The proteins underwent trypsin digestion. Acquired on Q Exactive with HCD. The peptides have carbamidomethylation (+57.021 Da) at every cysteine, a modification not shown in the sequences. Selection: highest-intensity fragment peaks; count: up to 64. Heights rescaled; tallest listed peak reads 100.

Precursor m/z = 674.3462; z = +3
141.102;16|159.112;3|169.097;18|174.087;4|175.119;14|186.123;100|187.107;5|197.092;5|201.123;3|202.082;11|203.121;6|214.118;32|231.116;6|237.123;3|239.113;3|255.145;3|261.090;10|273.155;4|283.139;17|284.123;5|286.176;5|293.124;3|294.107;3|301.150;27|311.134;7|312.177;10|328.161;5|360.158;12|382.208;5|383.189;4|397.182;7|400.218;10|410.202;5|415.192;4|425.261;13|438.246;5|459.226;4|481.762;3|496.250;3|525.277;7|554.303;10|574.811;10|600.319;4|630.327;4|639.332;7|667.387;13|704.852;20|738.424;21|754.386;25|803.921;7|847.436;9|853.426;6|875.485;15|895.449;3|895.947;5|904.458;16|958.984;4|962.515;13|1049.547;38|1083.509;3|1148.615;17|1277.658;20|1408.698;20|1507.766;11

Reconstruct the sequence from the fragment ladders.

With m/z 674.3462 and charge 3+, the precursor has a neutral mass of 2020.017 Da.

We read the y series from the C-terminus, starting from water plus a proton (19.018):
y1 175.119: +156.101 = R
y2 312.177: +137.058 = H
y3 425.261: +113.084 = L/I
y4 554.303: +129.042 = E
y5 667.387: +113.084 = L/I
y6 738.424: +71.037 = A
y7 875.485: +137.061 = H
y8 962.515: +87.030 = S
y9 1049.547: +87.032 = S
y10 1148.615: +99.068 = V
y11 1277.658: +129.043 = E
y12 1408.698: +131.040 = M
y13 1507.766: +99.068 = V
From: last y ion; to: whole peptide (MH+); difference: 513.26 = an unassigned stretch

In the b series, reading runs from the N-terminus and begins at a proton (1.007):
b2 214.118: +213.111 = tentatively G + R, or N + V, order unknown
b3 328.161: +114.043 = N
b4 415.192: +87.031 = S

Joining the ladders at b 415.192 and y 1507.766: 99.07 = V

Result: [213.111 Da]NSVVMEVSSHALELHR, incomplete where a mass is shown. L = Leu or Ile.

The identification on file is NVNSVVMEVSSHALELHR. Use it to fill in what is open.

213.111: NV, 213.111 by calculation
Calculated mass 2020.016 Da; observed 2020.017 Da.

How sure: confident
Peak annotations: int(SV-CO) = 159.112, int(SV-H2O) = 169.097, int(NS-CO) = 174.087, y1 = 175.119, a2 = 186.123, int(SV) = 187.107, b2-NH3 = 197.092, int(NS) = 202.082, int(VM-CO) = 203.121, b2 = 214.118, int(VM) = 231.116, int(ME) = 261.090, int(VNS-H2O) = 283.139, int(SVV) = 286.176, int(VNS) = 301.150, b3-NH3 = 311.134, y2 = 312.177, b3 = 328.161, int(VME) = 360.158, b4-H2O = 397.182, int(VNSV) = 400.218, b4 = 415.192, y3 = 425.261, y7++ = 438.246, int(VVME) = 459.226, y8++ = 481.762, b5-H2O = 496.250, y9++ = 525.277, y4 = 554.303, y10++ = 574.811, y11-H2O++ = 630.327, y11++ = 639.332, y5 = 667.387, y12++ = 704.852, y6 = 738.424, y13++ = 754.386, y14++ = 803.921, y15++ = 847.436, y7 = 875.485, y16-H2O++ = 895.449, y16-NH3++ = 895.947, y16++ = 904.458, y8 = 962.515, y9 = 1049.547, y10 = 1148.615, y11 = 1277.658, y12 = 1408.698, y13 = 1507.766